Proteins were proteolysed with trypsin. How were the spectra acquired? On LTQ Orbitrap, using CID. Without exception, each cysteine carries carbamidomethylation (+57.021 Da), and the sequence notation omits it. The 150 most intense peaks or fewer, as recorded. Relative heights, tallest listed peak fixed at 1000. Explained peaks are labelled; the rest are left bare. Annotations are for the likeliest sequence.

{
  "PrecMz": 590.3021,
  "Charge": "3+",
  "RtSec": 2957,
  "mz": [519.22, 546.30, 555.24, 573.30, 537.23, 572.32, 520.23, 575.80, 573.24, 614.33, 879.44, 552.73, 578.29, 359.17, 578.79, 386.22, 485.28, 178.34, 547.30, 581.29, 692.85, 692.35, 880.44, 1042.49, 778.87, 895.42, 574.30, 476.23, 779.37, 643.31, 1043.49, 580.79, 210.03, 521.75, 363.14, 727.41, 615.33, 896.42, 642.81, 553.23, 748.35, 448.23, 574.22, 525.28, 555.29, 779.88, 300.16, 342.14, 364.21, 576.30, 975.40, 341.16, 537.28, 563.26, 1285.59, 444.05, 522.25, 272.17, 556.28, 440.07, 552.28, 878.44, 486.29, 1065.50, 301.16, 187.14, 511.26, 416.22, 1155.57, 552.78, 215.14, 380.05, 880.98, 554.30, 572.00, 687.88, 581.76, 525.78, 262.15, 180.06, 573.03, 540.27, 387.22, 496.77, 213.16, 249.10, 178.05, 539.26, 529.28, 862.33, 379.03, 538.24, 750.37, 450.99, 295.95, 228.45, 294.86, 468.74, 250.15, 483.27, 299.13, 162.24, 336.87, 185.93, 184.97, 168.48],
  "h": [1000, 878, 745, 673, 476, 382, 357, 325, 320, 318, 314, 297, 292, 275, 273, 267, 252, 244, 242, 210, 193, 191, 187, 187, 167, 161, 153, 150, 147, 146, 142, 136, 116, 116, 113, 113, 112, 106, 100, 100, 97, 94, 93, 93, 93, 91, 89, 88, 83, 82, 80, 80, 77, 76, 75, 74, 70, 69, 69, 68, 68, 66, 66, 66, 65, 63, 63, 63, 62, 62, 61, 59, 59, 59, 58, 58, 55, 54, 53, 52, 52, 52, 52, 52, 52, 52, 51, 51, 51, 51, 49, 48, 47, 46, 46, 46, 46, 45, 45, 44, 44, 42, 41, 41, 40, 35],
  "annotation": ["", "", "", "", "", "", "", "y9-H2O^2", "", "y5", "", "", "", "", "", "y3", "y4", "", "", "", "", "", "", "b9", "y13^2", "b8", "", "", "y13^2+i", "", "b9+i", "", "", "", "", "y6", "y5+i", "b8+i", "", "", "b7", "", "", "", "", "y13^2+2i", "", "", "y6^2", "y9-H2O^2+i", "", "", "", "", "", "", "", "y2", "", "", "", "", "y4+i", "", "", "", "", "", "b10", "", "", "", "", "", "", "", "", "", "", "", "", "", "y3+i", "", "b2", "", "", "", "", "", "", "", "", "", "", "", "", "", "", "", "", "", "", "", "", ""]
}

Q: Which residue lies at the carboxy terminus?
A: Arginine (R).

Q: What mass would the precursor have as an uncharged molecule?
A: (m/z − 1.00728) × 3 = 1767.884 Da.

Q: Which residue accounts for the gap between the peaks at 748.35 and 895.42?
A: The observed gap, 147.07, agrees with the residue mass of phenylalanine (F), 147.07.

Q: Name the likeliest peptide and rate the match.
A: LVSGDEFFFIEVNPR [99%]

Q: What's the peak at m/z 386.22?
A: m/z 386.22 is assigned as y3, that is, the last 3 residues (NPR), charge 1+.

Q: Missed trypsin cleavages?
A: No missed sites.